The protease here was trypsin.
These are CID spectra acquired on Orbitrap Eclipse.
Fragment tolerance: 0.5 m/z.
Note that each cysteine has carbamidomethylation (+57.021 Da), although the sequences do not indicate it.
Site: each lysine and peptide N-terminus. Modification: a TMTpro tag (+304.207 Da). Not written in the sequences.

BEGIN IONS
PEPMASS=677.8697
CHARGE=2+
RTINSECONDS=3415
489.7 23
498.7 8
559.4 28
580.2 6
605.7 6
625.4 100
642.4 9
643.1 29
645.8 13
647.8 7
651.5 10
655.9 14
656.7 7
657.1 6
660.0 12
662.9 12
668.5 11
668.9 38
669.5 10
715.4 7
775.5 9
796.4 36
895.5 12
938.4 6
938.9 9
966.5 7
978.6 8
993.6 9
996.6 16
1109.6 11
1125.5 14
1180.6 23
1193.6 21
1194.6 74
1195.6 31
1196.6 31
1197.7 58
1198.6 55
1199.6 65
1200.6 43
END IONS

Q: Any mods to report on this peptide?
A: No, there is none to report.

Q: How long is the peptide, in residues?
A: Peptide length = 10 residues.

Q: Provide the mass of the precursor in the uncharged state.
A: With 1.00728 as the proton mass, (m/z − 1.00728) × 2 = 1353.725 Da.

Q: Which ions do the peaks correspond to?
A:
mz,ion
559.4,y5
775.5,y7
993.6,y9
580.2,b3
796.4,b5
895.5,b6
996.6,b7
1109.6,b8
1180.6,b9
978.6,b7-H2O
668.9,precursor-H2O 2+

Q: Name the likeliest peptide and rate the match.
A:
  GSMSEVTLAR [firm]

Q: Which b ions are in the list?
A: b3, b5, b6, b7, b8 and b9.

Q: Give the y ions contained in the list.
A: y5, y7 and y9.

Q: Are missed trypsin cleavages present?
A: Count: 0.